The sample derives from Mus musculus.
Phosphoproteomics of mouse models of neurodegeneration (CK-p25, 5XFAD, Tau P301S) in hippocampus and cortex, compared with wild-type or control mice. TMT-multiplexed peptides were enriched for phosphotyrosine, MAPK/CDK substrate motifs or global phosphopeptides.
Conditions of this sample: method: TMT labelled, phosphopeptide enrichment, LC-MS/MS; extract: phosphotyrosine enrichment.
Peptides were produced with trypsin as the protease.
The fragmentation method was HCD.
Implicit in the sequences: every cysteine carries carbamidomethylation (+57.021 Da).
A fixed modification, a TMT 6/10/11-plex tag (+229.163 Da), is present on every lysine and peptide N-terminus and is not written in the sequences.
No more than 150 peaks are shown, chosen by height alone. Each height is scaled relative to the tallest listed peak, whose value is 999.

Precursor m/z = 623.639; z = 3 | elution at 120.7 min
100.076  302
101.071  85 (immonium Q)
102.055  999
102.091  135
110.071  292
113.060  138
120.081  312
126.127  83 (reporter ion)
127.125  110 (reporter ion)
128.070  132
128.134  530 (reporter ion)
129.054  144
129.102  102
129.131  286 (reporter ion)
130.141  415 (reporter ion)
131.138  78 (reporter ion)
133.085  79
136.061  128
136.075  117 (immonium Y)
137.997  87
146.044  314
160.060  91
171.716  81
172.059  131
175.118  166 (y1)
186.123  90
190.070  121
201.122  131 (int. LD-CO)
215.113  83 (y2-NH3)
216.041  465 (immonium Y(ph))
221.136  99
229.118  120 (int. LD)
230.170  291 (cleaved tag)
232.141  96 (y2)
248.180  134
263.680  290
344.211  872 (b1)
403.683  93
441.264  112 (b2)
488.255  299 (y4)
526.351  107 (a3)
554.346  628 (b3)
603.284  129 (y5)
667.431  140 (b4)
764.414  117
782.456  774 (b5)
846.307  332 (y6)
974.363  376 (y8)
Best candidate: NPLLDLGAY[Phospho]DQQGR [near certain, 99%]
Mods: phosphorylation on Y9
Elemental formula: C75[13C]4H127N21[15N]O28P
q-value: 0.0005
Organism: Mus musculus
Measured neutral mass: 1867.895 Da
Stretches of unproven order: G7-A8